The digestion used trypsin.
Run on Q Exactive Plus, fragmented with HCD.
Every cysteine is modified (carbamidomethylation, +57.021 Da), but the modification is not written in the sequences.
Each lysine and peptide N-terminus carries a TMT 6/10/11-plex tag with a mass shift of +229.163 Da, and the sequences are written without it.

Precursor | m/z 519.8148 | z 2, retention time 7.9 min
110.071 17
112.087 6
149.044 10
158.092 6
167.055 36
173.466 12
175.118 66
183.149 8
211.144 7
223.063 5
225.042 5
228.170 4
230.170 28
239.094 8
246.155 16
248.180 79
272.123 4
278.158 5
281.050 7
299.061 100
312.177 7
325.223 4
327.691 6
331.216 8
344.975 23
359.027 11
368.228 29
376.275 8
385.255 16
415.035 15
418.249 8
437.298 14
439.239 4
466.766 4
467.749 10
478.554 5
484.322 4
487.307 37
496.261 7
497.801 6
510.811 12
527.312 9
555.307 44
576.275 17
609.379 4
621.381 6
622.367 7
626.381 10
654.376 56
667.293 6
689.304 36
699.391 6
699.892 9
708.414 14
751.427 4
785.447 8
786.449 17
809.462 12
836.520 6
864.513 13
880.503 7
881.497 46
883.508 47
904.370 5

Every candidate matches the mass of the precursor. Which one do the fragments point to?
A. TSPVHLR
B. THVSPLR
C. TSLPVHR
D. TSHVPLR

TSHVPLR, option D.

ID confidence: high
Matched peaks: 110.07 is immonium H | 112.09 is immonium R-NH3 | 158.09 is y1-NH3 | 175.12 is y1 | 230.17 is tag ion | 327.69 is b4^2 | 331.22 is b1 | 368.23 is y3-NH3 | 385.26 is y3 | 418.25 is b2 | 484.32 is y4 | 510.81 is p-H2O^2 | 527.31 is a3 | 555.31 is b3 | 621.38 is y5 | 626.38 is a4 | 654.38 is b4 | 708.41 is y6 | 751.43 is b5 | 836.52 is a6 | 864.51 is b6